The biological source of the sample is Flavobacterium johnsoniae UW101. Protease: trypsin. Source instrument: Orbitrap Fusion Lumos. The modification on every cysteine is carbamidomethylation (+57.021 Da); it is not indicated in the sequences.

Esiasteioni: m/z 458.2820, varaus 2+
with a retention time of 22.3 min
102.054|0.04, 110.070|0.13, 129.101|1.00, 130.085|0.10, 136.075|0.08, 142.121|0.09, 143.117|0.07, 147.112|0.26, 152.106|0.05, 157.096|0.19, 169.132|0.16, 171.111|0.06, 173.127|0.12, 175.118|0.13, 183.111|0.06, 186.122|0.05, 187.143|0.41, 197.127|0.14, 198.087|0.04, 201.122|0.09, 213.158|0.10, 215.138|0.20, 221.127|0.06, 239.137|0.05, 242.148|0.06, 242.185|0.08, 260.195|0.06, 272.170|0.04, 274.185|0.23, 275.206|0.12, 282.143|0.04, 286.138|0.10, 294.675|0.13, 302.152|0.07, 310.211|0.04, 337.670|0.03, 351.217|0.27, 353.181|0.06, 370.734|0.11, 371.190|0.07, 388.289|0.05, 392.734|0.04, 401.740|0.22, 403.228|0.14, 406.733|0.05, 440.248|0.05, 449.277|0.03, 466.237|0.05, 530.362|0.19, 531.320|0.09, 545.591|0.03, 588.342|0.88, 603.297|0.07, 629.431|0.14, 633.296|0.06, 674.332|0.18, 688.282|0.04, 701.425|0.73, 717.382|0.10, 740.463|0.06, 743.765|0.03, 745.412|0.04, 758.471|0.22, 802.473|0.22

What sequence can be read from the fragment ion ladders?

The uncharged mass of the precursor at m/z 458.2820 (2+) is 914.549 Da.

Starting from water plus a proton (19.018), the y series reads from the C-terminus:
y1 175.118: +156.100 = R
y2 274.185: +99.067 = V
y3 403.228: +129.043 = E
y4 531.320: +128.092 = K
y5 588.342: +57.022 = G
y6 701.425: +113.083 = L/I
y7 802.473: +101.048 = T
Between the last y ion and the whole peptide (MH+): 113.08 = L/I

The peptide that matches is LTLGKEVR, with a calculated mass of 914.555 Da. The mass differences alone cannot distinguish L from I.

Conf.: 0.99
Explained peaks: {"E immonium": 102.054, "internal LG-CO": 143.117, "internal LG": 171.111, "y1": 175.118, "internal GK": 186.122, "a2": 187.143, "b2-H2O": 197.127, "b2": 215.138, "y2": 274.185, "y5++": 294.675, "b3-H2O": 310.211, "y6++": 351.217, "y7-H2O++": 392.734, "y7++": 401.740, "y3": 403.228, "parent-H2O++": 449.277, "y4": 531.320, "y5": 588.342, "y6": 701.425, "y7": 802.473}
Looks chimeric with: GVEVAALKK (2+), giving y1 147.112, b2 157.096, y2 275.206, b3 286.138, y3 388.289, y5 530.362, y6 629.431, y7 758.471